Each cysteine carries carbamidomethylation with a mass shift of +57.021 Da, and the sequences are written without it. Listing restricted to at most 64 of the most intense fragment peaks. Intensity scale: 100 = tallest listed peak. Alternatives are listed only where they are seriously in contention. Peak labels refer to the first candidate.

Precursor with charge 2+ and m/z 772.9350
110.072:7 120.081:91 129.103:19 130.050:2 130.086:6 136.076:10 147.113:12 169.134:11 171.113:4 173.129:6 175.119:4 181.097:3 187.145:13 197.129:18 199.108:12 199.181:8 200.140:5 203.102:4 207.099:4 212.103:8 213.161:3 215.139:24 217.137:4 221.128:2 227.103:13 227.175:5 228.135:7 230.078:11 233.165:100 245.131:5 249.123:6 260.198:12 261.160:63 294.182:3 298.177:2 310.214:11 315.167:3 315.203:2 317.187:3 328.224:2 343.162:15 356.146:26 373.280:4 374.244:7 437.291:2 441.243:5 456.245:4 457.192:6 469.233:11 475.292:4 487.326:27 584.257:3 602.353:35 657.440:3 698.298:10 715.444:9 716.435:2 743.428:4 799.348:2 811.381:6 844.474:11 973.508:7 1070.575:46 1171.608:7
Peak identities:
147.113: y1
260.198: y2
373.280: y3
487.326: y4
602.353: y5
715.444: y6
844.474: y7
1070.575: y9
1171.608: y10
261.160: b2
374.244: b3
475.292: b4
129.103: y1-H2O
130.086: y1-NH3
233.165: a2
171.113: internal TP-CO
181.097: internal TP-H2O
187.145: internal IT-CO
197.129: internal IT-H2O
199.108: internal TP
199.181: internal II-CO
200.140: internal NI-CO
215.139: internal IT
227.103: internal PE
227.175: internal II
228.135: internal NI
230.078: internal N[+0.9840]N
310.214: internal IIT-H2O
328.224: internal IIT
343.162: internal IN[+0.9840]N
356.146: internal PEE
456.245: internal IN[+0.9840]NI
457.192: internal TPEE
469.233: internal PEEI
584.257: internal PEEIN[+0.9840]
698.298: internal PEEIN[+0.9840]N
120.081: immonium F
Top candidate: FIITPEEIN[+0.9840]NILK [95%]
Modified residues: deamidation on N9 | Formula: C72H117N15O22 | Calculated monoisotopic mass: 1543.8498 Da | Precursor error: +3.7 ppm | Cleavages seen: 10 of 12 | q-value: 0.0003 | Neutral mass: 1543.855 Da

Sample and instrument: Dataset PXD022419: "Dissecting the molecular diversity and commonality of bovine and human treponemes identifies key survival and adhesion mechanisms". Conditions of this sample: material: cell pellet. Proteolysis was carried out with trypsin. For these measurements the instrument was Q Exactive.